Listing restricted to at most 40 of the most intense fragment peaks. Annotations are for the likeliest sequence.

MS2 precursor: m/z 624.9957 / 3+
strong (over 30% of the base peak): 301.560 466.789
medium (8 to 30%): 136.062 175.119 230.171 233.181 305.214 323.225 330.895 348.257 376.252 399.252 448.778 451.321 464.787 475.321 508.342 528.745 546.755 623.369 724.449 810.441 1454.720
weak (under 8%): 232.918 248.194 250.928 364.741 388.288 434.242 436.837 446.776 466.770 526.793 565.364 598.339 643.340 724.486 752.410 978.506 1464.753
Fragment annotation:
m/z 451.321: y1
m/z 508.342: y2
m/z 623.369: y3
m/z 752.410: y4
m/z 978.506: y6
m/z 376.252: b1
m/z 475.321: b2
m/z 364.741: b4++
m/z 399.252: b5-H3PO4++
m/z 348.257: a1
m/z 305.214: tag ion
Suggested sequence: [+304.2071]-AVPRS[+79.9663]PEEDGK[+304.2071], 0.99
Intensity explained: 28%; Bond coverage: 8 of 10; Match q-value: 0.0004; Protein match: Phosphatidylinositide phosphatase SAC2 (Inpp5f, Q8CDA1); Protein positions: 710-720; Protein's organism: Mus musculus; Observed mass: 1871.965 Da; Residues whose order the peaks leave open: P3-R4, P6-E7

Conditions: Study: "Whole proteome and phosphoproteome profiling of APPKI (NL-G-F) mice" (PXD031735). The sample under study is from Mus musculus. Proteolysis: trypsin. Acquired on Q Exactive HF with HCD.